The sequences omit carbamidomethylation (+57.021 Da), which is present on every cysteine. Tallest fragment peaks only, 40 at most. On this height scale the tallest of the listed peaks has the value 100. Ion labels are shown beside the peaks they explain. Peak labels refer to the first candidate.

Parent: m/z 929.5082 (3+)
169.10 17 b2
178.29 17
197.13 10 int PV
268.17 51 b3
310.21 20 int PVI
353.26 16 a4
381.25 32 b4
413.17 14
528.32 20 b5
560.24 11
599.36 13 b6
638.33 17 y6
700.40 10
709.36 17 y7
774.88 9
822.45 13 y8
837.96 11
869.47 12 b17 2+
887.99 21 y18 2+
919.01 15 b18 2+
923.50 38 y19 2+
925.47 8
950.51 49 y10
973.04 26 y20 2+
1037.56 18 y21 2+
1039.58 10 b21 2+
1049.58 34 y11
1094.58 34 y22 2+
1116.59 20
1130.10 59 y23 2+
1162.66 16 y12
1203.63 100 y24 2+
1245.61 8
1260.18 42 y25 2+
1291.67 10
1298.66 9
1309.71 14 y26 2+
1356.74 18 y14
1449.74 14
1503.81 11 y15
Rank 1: APVIFANEVATGLFGHLVGAIAGGSVYR - very high, 99%
Calculated monoisotopic mass: 2785.4915 Da
Explained intensity: 84%
Cleavages seen: 17 of 27
Organism: Escherichia coli
Measured neutral mass: 2785.503 Da

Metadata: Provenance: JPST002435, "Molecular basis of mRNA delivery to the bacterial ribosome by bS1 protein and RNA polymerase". Sample: Escherichia coli. Sample conditions: fraction: peptide SEC fraction 6. Protein digestion was performed with trypsin. Instrument = Orbitrap Fusion Lumos; fragmentation = HCD.